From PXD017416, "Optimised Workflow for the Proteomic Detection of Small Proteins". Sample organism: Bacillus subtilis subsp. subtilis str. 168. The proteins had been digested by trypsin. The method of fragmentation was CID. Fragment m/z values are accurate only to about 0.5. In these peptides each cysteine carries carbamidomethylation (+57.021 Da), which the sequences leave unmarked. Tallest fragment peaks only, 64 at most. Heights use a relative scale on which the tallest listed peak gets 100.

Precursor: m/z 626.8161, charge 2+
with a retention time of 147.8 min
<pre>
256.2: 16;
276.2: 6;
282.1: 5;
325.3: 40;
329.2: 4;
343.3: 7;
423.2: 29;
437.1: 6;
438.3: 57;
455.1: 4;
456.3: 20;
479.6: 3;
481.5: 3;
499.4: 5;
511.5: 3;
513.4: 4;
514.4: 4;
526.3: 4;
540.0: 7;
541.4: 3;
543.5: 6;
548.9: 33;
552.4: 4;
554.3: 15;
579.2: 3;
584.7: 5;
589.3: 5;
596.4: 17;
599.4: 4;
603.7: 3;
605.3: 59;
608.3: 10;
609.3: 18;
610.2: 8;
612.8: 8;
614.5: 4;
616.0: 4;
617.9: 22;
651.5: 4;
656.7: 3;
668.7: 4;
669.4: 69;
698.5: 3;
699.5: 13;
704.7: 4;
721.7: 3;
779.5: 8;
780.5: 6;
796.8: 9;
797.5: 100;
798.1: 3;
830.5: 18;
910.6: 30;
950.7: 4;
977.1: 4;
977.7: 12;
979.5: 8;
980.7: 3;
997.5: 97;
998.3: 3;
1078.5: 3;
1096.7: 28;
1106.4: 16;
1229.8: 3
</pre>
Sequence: (carb)-LVSLQDMFEK (90%)
Molecular formula: C55H89N13O18S; Error: +0.6 ppm; Share of listed intensity explained: 70%; Bond coverage: 8 of 9; Source protein: Dimodular nonribosomal peptide synthase (dhbF, P45745); Species: Bacillus subtilis
Peak annotations:
<pre>
256.2: 16 = b2;
276.2: 6 = y2;
282.1: 5 = unknown;
325.3: 40 = b3-H2O;
329.2: 4 = unknown;
343.3: 7 = b3;
423.2: 29 = y3;
437.1: 6 = unknown;
438.3: 57 = b4-H2O;
455.1: 4 = unknown;
456.3: 20 = b4;
479.6: 3 = unknown;
481.5: 3 = unknown;
499.4: 5 = y8^2;
511.5: 3 = unknown;
513.4: 4 = unknown;
514.4: 4 = unknown;
526.3: 4 = unknown;
540.0: 7 = unknown;
541.4: 3 = unknown;
543.5: 6 = unknown;
548.9: 33 = y9^2;
552.4: 4 = unknown;
554.3: 15 = y4;
579.2: 3 = unknown;
584.7: 5 = unknown;
589.3: 5 = unknown;
596.4: 17 = unknown;
599.4: 4 = unknown;
603.7: 3 = unknown;
605.3: 59 = unknown;
608.3: 10 = unknown;
609.3: 18 = unknown;
610.2: 8 = unknown;
612.8: 8 = unknown;
614.5: 4 = unknown;
616.0: 4 = unknown;
617.9: 22 = p-H2O^2;
651.5: 4 = y5-H2O;
656.7: 3 = unknown;
668.7: 4 = unknown;
669.4: 69 = y5;
698.5: 3 = unknown;
699.5: 13 = b6;
704.7: 4 = unknown;
721.7: 3 = unknown;
779.5: 8 = y6-H2O;
780.5: 6 = unknown;
796.8: 9 = unknown;
797.5: 100 = y6;
798.1: 3 = unknown;
830.5: 18 = b7;
910.6: 30 = y7;
950.7: 4 = unknown;
977.1: 4 = unknown;
977.7: 12 = b8;
979.5: 8 = y8-H2O;
980.7: 3 = y8-H2O iso1;
997.5: 97 = y8;
998.3: 3 = unknown;
1078.5: 3 = unknown;
1096.7: 28 = y9;
1106.4: 16 = unknown;
1229.8: 3 = unknown
</pre>